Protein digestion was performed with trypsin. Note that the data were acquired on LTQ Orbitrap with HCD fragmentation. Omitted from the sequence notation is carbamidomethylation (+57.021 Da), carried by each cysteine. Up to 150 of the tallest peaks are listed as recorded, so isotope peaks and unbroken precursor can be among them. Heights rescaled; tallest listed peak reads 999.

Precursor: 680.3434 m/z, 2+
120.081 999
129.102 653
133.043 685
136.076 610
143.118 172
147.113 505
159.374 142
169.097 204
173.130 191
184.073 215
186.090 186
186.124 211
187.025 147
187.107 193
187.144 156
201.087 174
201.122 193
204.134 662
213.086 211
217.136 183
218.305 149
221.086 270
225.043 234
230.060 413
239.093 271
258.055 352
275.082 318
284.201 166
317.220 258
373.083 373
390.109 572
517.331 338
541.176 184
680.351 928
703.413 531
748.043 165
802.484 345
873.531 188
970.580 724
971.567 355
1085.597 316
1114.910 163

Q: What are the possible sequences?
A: CNDPAVWSILGK (firm)

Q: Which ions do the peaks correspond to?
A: 147.113: y1 | 204.134: y2 | 317.220: y3 | 517.331: y5 | 703.413: y6 | 802.484: y7 | 873.531: y8 | 970.580: y9 | 1085.597: y10 | 275.082: b2 | 390.109: b3 | 129.102: y1-H2O | 186.124: y2-H2O | 187.107: y2-NH3 | 258.055: b2-NH3 | 373.083: b3-NH3 | 541.176: b5-NH3 | 133.043: a1 | 169.097: int(PA) | 173.130: int(SI-CO) | 201.122: int(SI) | 213.086: int(DP)

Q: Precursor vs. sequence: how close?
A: Theoretical m/z = 680.3399, thus error = +5.1 ppm.

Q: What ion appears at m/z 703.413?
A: The peak at m/z 703.413 is the ion y6, which here means the last 6 residues (WSILGK), charge 1+.